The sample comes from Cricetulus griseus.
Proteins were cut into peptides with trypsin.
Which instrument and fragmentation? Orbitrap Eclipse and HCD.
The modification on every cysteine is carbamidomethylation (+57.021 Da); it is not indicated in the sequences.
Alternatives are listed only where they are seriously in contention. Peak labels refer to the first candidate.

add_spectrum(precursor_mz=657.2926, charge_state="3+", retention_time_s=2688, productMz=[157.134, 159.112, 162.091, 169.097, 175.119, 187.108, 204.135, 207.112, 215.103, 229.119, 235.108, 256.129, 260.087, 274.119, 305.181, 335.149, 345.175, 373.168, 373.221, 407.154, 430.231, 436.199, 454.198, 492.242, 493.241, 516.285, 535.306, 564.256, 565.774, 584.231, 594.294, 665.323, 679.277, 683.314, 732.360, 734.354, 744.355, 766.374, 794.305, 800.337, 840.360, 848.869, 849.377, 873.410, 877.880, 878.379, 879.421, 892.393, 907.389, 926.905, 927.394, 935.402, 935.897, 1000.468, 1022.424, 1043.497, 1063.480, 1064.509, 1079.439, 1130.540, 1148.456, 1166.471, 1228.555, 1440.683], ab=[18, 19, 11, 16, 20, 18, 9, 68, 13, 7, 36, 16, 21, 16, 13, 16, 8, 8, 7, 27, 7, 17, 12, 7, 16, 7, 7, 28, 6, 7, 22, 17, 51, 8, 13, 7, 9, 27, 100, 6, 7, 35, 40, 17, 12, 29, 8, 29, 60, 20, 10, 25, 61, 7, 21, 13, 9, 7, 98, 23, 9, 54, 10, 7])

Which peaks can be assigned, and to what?
y2 at 204.135, y3 at 305.181, y5 at 493.241, y6 at 594.294, y7 at 665.323, y8 at 766.374, y10 at 1000.468, y15 2+ at 800.337, y16 2+ at 848.869, y17 2+ at 892.393, y18 2+ at 935.897, b2 at 187.108, y16-NH3 2+ at 840.360, y18-H2O 2+ at 926.905, y18-NH3 2+ at 927.394, b2-H2O at 169.097, b3-H2O at 256.129, a2 at 159.112, y16 2+ M+1 at 849.377

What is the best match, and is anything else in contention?
VSSPCSHTNSFTATGMTGK
Confidence in the match: almost certain
Likely also present: FSGDLDDQTCR, 2+, precursor 657.27. Ions: y1 at 175.119, b2 at 235.108, y2 at 335.149, b4 at 407.154, y4 at 564.256, y5 at 679.277, y6 at 794.305, y7 at 907.389, y9 at 1079.439, y10 at 1166.471